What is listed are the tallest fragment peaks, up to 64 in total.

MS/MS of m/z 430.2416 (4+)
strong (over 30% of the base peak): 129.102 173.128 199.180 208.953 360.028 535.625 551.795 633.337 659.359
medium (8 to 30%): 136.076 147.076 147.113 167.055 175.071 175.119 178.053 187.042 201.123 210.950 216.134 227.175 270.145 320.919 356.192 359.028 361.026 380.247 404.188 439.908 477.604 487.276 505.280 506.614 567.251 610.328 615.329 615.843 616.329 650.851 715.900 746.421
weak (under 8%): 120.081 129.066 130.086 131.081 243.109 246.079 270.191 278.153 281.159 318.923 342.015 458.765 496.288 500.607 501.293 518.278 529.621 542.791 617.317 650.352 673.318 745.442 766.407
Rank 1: ISSLSKEGLIERTER (near certain)
Mods: none
Mass error: +0.2 ppm
Explained intensity: 49%
Backbone bonds with an ion: 10 of 14
Organism: Homo sapiens
Neutral mass: 1716.937 Da
Fragment annotation: 175.119 [y1]; 281.159 [y4^2]; 458.765 [y7^2]; 487.276 [y8^2]; 551.795 [y9^2]; 615.843 [y10^2]; 659.359 [y11^2]; 439.908 [y11^3]; 715.900 [y12^2]; 477.604 [y12^3]; 506.614 [y13^3]; 535.625 [y14^3]; 201.123 [b2]; 542.791 [y9-18^2]; 650.352 [y11-18^2]; 650.851 [y11-17^2]; 270.145 [b3-18]; 173.128 [a2]; 147.076 [int. SS-28]; 175.071 [int. SS]; 199.180 [int. LI-28]; 216.134 [int. SK]; 227.175 [int. LI]

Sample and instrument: Organisms in this study: Homo sapiens and Mus musculus. The sample was digested using trypsin. For these measurements the instrument was Q Exactive.